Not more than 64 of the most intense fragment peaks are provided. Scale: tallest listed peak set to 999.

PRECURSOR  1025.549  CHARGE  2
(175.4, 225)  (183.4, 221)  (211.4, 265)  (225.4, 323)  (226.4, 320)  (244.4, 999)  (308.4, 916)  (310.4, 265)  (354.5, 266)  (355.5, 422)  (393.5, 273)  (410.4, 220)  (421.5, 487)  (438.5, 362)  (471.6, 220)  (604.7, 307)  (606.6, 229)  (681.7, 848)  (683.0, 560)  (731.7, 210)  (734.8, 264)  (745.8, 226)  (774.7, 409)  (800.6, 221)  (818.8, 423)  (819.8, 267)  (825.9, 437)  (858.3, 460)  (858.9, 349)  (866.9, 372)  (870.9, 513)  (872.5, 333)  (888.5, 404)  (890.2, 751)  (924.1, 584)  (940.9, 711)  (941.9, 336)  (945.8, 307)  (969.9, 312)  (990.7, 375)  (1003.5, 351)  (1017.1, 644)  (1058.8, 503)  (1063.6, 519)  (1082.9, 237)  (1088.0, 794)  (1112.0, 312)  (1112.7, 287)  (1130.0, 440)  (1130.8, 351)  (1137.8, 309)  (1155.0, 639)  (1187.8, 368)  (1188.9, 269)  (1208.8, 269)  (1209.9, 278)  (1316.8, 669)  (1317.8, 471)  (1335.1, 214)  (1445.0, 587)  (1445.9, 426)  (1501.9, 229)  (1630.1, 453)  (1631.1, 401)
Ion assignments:
175.4: y1
745.8: y6
1058.8: y9
1187.8: y10
1316.8: y11
1445.0: y12
1630.1: y13
940.9: y15²⁺
308.4: b3
421.5: b4
606.6: b5
734.8: b6
393.5: a4
1188.9: y10 13C
1317.8: y11 13C
1445.9: y12 13C
1631.1: y13 13C
Best hit: LGHLK(cam)KEEAEIQAELER (50%) or LGHLKK(cam)EEAEIQAELER (25%) or another sequence or form (25%)
Neutral mass: 2049.083 Da

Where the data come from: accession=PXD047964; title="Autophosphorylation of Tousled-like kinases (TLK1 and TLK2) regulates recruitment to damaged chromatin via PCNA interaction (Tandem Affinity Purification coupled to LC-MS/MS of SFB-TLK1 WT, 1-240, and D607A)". The analysed material came from Homo sapiens. Experimental condition: strain: HEK293T; material: cells; treatment: tandem affinity purification with SFB-TLK1 bait; extract: streptavidin and S-protein affinity purified complexes. The digest was prepared with trypsin. Run on Orbitrap Fusion Lumos. Fragment tolerance: 0.5 m/z.